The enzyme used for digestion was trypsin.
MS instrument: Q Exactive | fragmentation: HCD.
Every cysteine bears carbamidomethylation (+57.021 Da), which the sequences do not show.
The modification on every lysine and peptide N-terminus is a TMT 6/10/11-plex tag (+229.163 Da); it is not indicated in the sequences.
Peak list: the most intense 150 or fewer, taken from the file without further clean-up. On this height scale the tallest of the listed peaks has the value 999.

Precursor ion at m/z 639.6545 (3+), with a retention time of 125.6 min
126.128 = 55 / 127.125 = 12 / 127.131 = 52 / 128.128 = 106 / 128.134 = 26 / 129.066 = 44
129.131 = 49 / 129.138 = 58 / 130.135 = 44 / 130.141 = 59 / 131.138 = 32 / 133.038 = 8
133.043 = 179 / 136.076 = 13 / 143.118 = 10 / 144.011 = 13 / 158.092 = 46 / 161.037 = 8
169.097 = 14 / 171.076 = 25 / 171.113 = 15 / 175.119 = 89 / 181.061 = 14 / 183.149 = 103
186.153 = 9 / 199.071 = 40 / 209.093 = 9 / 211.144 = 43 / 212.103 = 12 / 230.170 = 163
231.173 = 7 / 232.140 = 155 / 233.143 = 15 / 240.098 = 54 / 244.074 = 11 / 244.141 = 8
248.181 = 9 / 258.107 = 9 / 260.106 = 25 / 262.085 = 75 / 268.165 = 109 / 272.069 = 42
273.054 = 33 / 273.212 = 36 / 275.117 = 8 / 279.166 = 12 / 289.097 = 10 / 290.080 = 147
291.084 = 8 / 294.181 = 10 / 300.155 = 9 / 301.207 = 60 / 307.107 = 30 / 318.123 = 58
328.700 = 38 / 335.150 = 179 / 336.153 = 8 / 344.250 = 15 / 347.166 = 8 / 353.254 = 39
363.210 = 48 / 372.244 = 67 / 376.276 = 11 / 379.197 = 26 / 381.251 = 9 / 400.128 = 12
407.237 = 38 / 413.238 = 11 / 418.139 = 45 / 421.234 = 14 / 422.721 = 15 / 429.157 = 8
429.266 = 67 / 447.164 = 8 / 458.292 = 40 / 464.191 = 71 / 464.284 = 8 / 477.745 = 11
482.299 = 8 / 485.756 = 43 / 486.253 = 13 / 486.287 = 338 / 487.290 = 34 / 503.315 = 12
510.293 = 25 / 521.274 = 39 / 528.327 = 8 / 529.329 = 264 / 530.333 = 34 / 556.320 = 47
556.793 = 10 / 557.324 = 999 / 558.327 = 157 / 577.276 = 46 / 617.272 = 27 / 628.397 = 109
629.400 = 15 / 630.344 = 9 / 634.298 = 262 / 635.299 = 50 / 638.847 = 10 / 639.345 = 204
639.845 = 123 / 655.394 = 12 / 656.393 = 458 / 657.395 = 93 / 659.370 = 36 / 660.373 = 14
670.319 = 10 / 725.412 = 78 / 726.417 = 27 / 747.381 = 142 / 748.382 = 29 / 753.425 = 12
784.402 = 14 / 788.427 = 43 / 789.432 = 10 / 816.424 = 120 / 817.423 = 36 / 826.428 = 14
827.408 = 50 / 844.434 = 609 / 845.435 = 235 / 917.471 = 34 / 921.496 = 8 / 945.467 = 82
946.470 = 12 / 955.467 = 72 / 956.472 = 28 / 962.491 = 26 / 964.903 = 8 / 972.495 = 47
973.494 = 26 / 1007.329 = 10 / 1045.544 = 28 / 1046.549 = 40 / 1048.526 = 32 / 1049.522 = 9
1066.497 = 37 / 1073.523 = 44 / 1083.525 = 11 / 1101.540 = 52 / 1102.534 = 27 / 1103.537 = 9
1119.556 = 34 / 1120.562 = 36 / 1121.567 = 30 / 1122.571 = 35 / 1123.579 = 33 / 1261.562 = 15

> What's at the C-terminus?
R, arginine.

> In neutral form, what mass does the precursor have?
Neutral mass = 3 × (m/z − 1.00728) = 1915.942 Da.

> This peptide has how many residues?
16 amino acid residues.

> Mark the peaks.
y(1) 175.119
y(2) 335.150
y(3) 464.191
y(4) 577.276
y(5) 634.298
y(6) 747.381
y(7) 844.434
y(7)++ 422.721
y(8) 972.495
y(9) 1101.540
y(10) 1261.562
b(1) 301.207
b(2) 372.244
b(3) 429.266
b(4) 486.287
b(5) 557.324
b(6) 656.393
b(7) 816.424
b(8) 945.467
b(9) 1073.523
y(1)-NH3 158.092
y(2)-NH3 318.123
y(3)-NH3 447.164
y(5)-NH3 617.272
y(7)-H2O 826.428
y(7)-NH3 827.408
y(8)-NH3 955.467
y(8)-H2O++ 477.745
y(9)-H2O 1083.525
a(1) 273.212
a(2) 344.250
a(4) 458.292
a(5) 529.329
a(6) 628.397
a(7) 788.427
a(8) 917.471
internal AG 129.066
internal AV-CO 143.118
internal AV 171.113
internal PL-CO 183.149
internal PL 211.144
internal EQ-H2O 240.098
internal EQ 258.107
internal VC 260.106
internal CE-CO 262.085
internal PLG 268.165
internal CE-H2O 272.069
internal CE 290.080
internal GLE 300.155
internal PLGL 381.251
internal CEQ-H2O 400.128
internal LGLE 413.238
internal CEQ 418.139
internal PLGLE 510.293
internal PLGLEC 670.319
imm C(cam) 133.043
tag ion 230.170
reporter 126.128
reporter 127.125
reporter 127.131
reporter 128.128
reporter 128.134
reporter 129.131
reporter 129.138
reporter 130.135
reporter 130.141
reporter 131.138
tag ion isotope 231.173
internal CE isotope 291.084
y(2) isotope 336.153
b(4) isotope 487.290
a(5) isotope 530.333
b(5) isotope 558.327
a(6) isotope 629.400
y(5) isotope 635.299
b(6) isotope 657.395
y(6) isotope 748.382
a(7) isotope 789.432
b(7) isotope 817.423
y(7) isotope 845.435
b(8) isotope 946.470
y(8)-NH3 isotope 956.472
y(8) isotope 973.494

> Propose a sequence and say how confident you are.
AAGGAVCEQPLGLECR (confidence 0.99)